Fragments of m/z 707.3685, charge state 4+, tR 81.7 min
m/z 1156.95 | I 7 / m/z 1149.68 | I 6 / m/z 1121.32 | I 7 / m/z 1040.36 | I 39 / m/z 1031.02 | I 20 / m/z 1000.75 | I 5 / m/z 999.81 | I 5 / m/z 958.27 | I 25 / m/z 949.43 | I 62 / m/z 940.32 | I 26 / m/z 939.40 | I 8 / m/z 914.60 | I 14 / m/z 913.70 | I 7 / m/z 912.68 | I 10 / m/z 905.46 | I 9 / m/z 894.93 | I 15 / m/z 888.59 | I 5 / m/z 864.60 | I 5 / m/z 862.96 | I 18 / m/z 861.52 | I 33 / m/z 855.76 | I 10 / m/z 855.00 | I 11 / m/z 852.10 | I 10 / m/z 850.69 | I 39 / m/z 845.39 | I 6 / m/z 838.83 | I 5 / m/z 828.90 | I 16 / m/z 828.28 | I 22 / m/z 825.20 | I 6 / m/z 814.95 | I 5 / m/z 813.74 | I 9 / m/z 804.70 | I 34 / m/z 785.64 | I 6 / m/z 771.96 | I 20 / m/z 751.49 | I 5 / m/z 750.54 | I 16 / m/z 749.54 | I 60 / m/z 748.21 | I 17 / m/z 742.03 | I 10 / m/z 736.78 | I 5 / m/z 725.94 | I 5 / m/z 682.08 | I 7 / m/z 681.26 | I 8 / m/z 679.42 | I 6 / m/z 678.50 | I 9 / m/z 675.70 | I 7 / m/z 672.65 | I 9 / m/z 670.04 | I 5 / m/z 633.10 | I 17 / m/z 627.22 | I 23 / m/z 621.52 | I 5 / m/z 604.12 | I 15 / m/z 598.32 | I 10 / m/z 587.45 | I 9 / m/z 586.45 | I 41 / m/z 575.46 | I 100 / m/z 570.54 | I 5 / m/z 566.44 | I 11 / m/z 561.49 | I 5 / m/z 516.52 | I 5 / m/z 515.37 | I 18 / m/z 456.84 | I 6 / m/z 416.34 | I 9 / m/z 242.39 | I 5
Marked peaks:
mz,ion
416.34,y4
515.37,y5 +V
586.45,y6 +A
749.54,y7 +Y
456.84,y8++ +Y
242.39,b2 +LK
813.74,b15++
914.60,b17++ +TT
958.27,b18++ +S
1121.32,b20++ +YY
828.28,b23+++ +AVA
861.52,b24+++ +V
855.00,b16-H2O++
566.44,a6
804.70,b22+++ or b15-H2O++
905.46,y25+++ or b17-H2O++
912.68,y8 or y17-H2O++
949.43,b18-H2O++ or b18-NH3++
516.52,y5 13C
587.45,y6 13C
750.54,y7 13C
Suggested sequence: LKPIAAEVYEHTEGSTTSYYAVAVVK
Conf.: fairly high
Close rivals: none close
PTMs: none
Elemental formula: C129H200N30O41
Calculated monoisotopic mass: 2825.4487 Da
Explained intensity: 42%
Bonds covered: 10 of 25
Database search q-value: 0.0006
Order not fixed by the main ion series: L1-K2, P3-S15, V25-K26

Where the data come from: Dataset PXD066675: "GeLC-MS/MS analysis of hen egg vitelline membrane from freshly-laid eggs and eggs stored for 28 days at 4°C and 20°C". The analysed material came from Gallus gallus. Protein digestion was performed with trypsin. The data come from LTQ Orbitrap Velos. The fragment scans are low resolution (about ±0.5 m/z).